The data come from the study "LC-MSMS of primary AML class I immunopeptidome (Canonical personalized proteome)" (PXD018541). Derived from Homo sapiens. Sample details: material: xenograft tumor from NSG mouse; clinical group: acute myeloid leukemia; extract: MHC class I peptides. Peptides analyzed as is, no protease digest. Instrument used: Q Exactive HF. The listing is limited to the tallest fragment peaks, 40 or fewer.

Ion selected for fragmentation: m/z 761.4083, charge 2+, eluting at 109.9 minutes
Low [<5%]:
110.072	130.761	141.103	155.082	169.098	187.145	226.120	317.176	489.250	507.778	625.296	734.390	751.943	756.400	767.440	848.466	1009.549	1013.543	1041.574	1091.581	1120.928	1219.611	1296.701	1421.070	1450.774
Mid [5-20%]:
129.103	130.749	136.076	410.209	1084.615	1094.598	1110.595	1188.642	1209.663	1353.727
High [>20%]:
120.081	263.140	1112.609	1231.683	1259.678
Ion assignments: 1259.678: b13; 263.140: y2; 1112.609: b12; 1231.683: a13; 120.081: imm(F); 1110.595: y10; 1084.615: a12; 410.209: y3; 1353.727: y13; 1209.663: y11; 1094.598: b12-H2O; 1450.774: y14; 1009.549: y9; 141.103: a2; 169.098: b2; 226.120: b3; 756.400: b8; 1013.543: b11; 1296.701: y12; 155.082: int PG
Suggested sequence: APGSVTSRLGSVFPF (firm, 99%)
Elemental formula: C70H108N18O20; Mass error: +2.2 ppm; Bonds covered: 10 of 14; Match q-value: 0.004; Protein match: DnaJ homolog subfamily C member 3 (DNAJC3, Q13217); Protein positions: 3-17; Taxon: Homo sapiens; Precursor neutral mass: 1520.802 Da; Stretches of unproven order: S7-R8, L9-S11, P14-F15